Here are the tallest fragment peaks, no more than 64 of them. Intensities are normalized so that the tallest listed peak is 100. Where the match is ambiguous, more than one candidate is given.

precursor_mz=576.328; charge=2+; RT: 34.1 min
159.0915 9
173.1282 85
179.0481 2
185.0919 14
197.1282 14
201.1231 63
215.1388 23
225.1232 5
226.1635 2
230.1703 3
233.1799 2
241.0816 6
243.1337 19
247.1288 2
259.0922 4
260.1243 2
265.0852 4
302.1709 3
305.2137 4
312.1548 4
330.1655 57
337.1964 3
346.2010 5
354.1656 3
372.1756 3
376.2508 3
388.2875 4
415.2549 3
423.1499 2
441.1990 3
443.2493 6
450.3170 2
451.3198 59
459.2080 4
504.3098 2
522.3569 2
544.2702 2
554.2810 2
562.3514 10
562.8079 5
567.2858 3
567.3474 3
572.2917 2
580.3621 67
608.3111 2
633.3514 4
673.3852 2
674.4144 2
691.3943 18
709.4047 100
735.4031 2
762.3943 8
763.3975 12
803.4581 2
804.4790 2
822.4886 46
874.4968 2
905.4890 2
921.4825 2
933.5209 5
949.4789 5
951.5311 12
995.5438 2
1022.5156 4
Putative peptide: SLEIEEK[TMTpro]
ID confidence: 0.98
PTMs: a TMTpro tag on K7 | Formula: C44[13C]7H87N9[15N]2O18 | Matched intensity: 80% | Observed mass: 1150.641 Da | Stretches of unproven order: S1-L2
What each peak is:
m/z 451.32: y1
m/z 580.36: y2
m/z 709.40: y3
m/z 822.49: y4
m/z 951.53: y5
m/z 201.12: b2
m/z 330.17: b3
m/z 443.25: b4
m/z 572.29: b5
m/z 562.35: y2-H2O
m/z 691.39: y3-H2O
m/z 804.48: y4-H2O
m/z 933.52: y5-H2O
m/z 312.15: b3-H2O
m/z 554.28: b5-H2O
m/z 173.13: a2
m/z 302.17: a3
m/z 415.25: a4
m/z 215.14: int. LE-CO
m/z 225.12: int. LE-H2O
m/z 241.08: int. EE-H2O
m/z 243.13: int. LE
m/z 259.09: int. EE
m/z 354.17: int. EIE-H2O
m/z 372.18: int. EIE
m/z 305.21: whole tag

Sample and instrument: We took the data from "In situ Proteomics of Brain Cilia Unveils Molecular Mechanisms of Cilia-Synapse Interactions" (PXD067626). Derived from Mus musculus. Recorded for this sample: extract: streptavidin-enriched biotinylated proteins; fraction: fraction 1. Digestion: trypsin. How were the ions fragmented? By HCD.